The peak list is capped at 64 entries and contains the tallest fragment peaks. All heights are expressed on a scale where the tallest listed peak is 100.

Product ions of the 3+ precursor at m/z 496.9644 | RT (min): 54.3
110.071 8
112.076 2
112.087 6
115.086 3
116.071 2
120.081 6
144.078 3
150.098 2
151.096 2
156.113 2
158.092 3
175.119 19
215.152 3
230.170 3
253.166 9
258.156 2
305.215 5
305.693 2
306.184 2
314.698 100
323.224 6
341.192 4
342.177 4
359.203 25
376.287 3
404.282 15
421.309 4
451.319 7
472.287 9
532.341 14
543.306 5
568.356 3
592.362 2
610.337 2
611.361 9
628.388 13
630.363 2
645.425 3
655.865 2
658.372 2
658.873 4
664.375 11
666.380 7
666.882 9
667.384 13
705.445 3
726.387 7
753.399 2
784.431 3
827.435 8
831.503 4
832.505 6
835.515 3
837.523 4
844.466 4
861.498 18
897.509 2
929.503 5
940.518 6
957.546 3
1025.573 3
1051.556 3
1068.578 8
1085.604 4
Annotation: 175.119 -> y1 | 359.203 -> y3 | 258.156 -> y4 2+ | 628.388 -> y5 | 314.698 -> y5 2+ | 844.466 -> y7 | 957.546 -> y8 | 1085.604 -> y9 | 543.306 -> y9 2+ | 404.282 -> b1 | 532.341 -> b2 | 645.425 -> b3 | 861.498 -> b5 | 158.092 -> y1-NH3 | 341.192 -> y3-H2O | 342.177 -> y3-NH3 | 611.361 -> y5-NH3 | 305.693 -> y5-H2O 2+ | 306.184 -> y5-NH3 2+ | 726.387 -> y6-NH3 | 827.435 -> y7-NH3 | 940.518 -> y8-NH3 | 1068.578 -> y9-NH3 | 376.287 -> a1 | 112.087 -> imm(R-NH3) | 305.215 -> cleaved tag
Shortlist:
#1 (+304.21)-VQLTDIRPSR, probability 0.99
Theoretical neutral mass: 1487.8745 Da | Mass error: -2.1 ppm | Cleavages seen: 7 of 9 | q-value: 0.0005 | Source protein: Anosmin-1 (ANOS1, P23352)

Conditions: Material from Homo sapiens was analysed. The sample was digested using trypsin. Instrument and fragmentation method: Orbitrap Exploris 480, HCD.